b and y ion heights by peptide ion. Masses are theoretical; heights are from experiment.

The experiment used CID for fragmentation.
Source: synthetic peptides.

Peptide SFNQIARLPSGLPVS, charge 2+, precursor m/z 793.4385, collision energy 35
302.171 = 33 "y_3"
349.151 = 1 "b_3"
409.219 = 1 "b_7²⁺"
415.255 = 3 "y_4"
472.277 = 1 "y_5"
477.209 = 2 "b_4"
514.288 = 1 "b_9²⁺"
555.338 = 1 "y_11²⁺"
559.309 = 1 "y_6"
586.315 = 3 "b_11²⁺"
590.293 = 6 "b_5"
619.367 = 1 "y_12²⁺"
642.857 = 24 "b_12²⁺"
656.361 = 58 "y_7"
661.330 = 4 "b_6"
676.388 = 3 "y_13²⁺"
691.383 = 9 "b_13²⁺"
740.917 = 60 "b_14²⁺"
749.922 = 1 "y_14²⁺"
769.445 = 17 "y_8"
817.432 = 18 "b_7"
925.547 = 13 "y_9"
930.516 = 69 "b_8"
996.584 = 23 "y_10"
1027.568 = 3 "b_9"
1109.668 = 4 "y_11"
1114.600 = 8 "b_10"
1171.622 = 6 "b_11"
1237.726 = 1 "y_12"
1284.706 = 100 "b_12"
1351.769 = 1 "y_13"
1381.759 = 1 "b_13"

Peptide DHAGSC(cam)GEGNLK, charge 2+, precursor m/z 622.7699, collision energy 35
253.093 = 48 "b_2"
260.197 = 12 "y_2"
309.166 = 2 "y_6²⁺"
324.130 = 26 "b_3"
343.122 = 2 "b_7²⁺"
374.240 = 7 "y_3"
381.152 = 7 "b_4"
389.182 = 5 "y_7²⁺"
431.261 = 15 "y_4"
436.154 = 6 "b_9²⁺"
461.208 = 4 "y_9²⁺"
468.184 = 9 "b_5"
493.175 = 15 "b_10²⁺"
549.717 = 17 "b_11²⁺"
560.304 = 18 "y_5"
565.256 = 73 "y_11²⁺"
617.325 = 7 "y_6"
628.214 = 2 "b_6"
685.236 = 2 "b_7"
777.356 = 12 "y_7"
814.278 = 14 "b_8"
864.388 = 18 "y_8"
871.300 = 6 "b_9"
921.409 = 80 "y_9"
985.343 = 17 "b_10"
992.447 = 100 "y_10"
1098.427 = 22 "b_11"
1129.505 = 1 "y_11"

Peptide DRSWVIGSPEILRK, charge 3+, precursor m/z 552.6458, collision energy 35
180.087 = 1 "b_3²⁺"
208.653 = 1 "y_3²⁺"
265.195 = 4 "y_4²⁺"
272.135 = 1 "b_2"
273.127 = 1 "b_4²⁺"
303.214 = 4 "y_2"
322.661 = 2 "b_5²⁺"
329.716 = 1 "y_5²⁺"
359.167 = 1 "b_3"
378.242 = 1 "y_6²⁺"
407.714 = 7 "b_7²⁺"
416.298 = 14 "y_3"
450.269 = 27 "y_8²⁺"
451.230 = 9 "b_8²⁺"
499.756 = 2 "b_9²⁺"
506.811 = 15 "y_9²⁺"
529.382 = 26 "y_4"
545.247 = 8 "b_4"
556.345 = 1 "y_10²⁺"
564.278 = 1 "b_10²⁺"
620.820 = 1 "b_11²⁺"
644.315 = 69 "b_5"
649.385 = 1 "y_11²⁺"
658.425 = 21 "y_5"
755.412 = 100 "b_13²⁺"
755.477 = 100 "y_6"
757.399 = 45 "b_6"
770.952 = 3 "y_13²⁺"
814.421 = 24 "b_7"
842.509 = 9 "y_7"
899.531 = 34 "y_8"
901.453 = 45 "b_8"
998.505 = 1 "b_9"
1012.615 = 4 "y_9"
1111.683 = 1 "y_10"
1127.548 = 3 "b_10"
1240.632 = 1 "b_11"
1353.716 = 1 "b_12"